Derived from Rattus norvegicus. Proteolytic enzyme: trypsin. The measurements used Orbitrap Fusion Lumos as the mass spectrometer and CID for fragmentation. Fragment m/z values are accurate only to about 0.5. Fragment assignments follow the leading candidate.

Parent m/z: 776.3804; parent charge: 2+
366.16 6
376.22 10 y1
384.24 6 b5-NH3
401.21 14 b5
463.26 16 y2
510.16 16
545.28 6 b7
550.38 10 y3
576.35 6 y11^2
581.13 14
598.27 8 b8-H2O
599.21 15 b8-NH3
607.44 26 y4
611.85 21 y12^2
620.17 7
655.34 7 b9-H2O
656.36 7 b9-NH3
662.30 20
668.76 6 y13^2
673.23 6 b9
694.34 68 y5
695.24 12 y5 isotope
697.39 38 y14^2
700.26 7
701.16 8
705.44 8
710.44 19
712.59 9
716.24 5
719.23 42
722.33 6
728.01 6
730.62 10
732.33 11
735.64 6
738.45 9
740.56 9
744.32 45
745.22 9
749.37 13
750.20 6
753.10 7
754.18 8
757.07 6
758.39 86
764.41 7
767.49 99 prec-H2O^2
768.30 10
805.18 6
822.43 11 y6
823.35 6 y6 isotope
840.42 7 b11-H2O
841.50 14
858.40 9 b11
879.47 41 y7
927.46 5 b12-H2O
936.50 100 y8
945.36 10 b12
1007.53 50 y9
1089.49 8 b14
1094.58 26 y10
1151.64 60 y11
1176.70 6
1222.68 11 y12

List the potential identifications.
ASGNAGSAGGQSGSSK[TMT6plex]
Estimated confidence: 99%